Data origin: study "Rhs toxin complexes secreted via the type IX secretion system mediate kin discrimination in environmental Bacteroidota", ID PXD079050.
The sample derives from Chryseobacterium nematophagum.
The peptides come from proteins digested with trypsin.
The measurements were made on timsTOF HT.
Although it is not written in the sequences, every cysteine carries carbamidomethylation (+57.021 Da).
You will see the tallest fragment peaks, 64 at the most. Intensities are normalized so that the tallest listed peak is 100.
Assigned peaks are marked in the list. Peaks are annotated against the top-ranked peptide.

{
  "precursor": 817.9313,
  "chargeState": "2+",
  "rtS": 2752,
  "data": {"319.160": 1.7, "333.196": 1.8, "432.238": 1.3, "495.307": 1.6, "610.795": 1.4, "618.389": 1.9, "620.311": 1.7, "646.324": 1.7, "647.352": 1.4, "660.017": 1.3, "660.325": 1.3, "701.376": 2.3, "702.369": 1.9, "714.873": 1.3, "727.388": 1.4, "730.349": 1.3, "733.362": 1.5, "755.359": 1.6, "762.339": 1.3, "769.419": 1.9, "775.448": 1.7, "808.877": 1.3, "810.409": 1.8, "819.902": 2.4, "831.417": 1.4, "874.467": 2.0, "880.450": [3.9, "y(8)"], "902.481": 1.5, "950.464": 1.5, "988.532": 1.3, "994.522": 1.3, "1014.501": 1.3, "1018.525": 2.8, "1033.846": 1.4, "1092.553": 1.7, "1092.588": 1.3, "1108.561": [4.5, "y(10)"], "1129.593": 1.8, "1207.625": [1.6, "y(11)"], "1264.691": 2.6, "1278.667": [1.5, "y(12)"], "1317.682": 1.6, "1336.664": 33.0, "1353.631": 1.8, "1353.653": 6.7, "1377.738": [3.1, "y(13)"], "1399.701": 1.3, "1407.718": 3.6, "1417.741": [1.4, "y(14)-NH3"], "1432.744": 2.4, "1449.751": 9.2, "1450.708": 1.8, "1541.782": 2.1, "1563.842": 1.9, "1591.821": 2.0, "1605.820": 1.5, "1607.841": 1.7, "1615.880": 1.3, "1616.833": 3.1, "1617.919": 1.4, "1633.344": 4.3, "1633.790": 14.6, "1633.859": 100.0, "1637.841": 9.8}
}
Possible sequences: {"LSGVAVDIVM[+15.9949]DSVSVK": "probable"}
Formula: C70H123N17O25S
Explained intensity: 6%
Source protein: Fe-S cluster assembly protein SufB (sufB, A0A3M7LDS8)
Neutral mass: 1633.848 Da
Order not shown by the fragments: L1-G3, D7-I8, V9-K16